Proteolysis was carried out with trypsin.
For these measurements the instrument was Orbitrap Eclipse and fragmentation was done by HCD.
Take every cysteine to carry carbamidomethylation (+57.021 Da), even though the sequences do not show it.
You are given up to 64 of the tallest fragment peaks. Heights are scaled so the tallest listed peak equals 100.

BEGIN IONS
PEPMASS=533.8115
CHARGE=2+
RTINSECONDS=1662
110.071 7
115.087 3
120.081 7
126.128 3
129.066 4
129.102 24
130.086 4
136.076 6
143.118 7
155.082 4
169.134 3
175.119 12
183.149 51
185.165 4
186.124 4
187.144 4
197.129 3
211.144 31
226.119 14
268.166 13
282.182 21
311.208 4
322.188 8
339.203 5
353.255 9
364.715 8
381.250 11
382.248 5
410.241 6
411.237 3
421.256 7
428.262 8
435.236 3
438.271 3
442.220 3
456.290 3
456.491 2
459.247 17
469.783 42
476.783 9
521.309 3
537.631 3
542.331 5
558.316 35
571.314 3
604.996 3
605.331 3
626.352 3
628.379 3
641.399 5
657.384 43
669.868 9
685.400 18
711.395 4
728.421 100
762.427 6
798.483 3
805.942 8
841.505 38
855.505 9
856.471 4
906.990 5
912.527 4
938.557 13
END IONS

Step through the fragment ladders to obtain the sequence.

In neutral form, the 2+ precursor at m/z 533.8115 has a mass of 1065.608 Da.

The y-ion series, read from the C-terminus, with a start of 19.018 (water plus a proton):
y1 175.119: +156.101 = R
y2 322.188: +147.069 = F
y3 459.247: +137.059 = H
y4 558.316: +99.069 = V
y5 657.384: +99.068 = V
y6 728.421: +71.037 = A
y7 841.505: +113.084 = L/I
y8 938.557: +97.052 = P
Remaining mass between the last y ion and MH+: 128.06 = a gap that fits Q, or A + G (order open)

b series, N-terminal residue first, counted from a proton (1.007):
b? 129.066: +128.059 = a gap that fits Q, or A + G (order open)
b? 226.119: +97.053 = P
b? 339.203: +113.084 = L/I
b? 410.241: +71.038 = A

Together the steps give {128.059}PLAVVHFR, with each open stretch written as its mass. Mass does not tell L from I, so L stands for either.

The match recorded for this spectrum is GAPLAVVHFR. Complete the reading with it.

128.059 = GA (calculated 128.059)
Its calculated mass is 1065.608 Da, and the precursor gives 1065.608.

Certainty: confident, 99%
Fragment ions:
- y6, 728.421
- int. PL-CO, 183.149
- y5, 657.384
- y8^2, 469.783
- y7, 841.505
- y4, 558.316
- int. PL, 211.144
- int. APL, 282.182
- y3, 459.247
- b3, 226.119
- y8, 938.557
- y1, 175.119
- int. PLAV, 381.250
- y6^2, 364.715
- y2, 322.188
- immonium F, 120.081
- y7^2, 421.256
- immonium H, 110.071
- b5, 410.241
- a5, 382.248
- b4, 339.203
- y6-NH3, 711.395
- b2, 129.066
- a4, 311.208
- y3-NH3, 442.220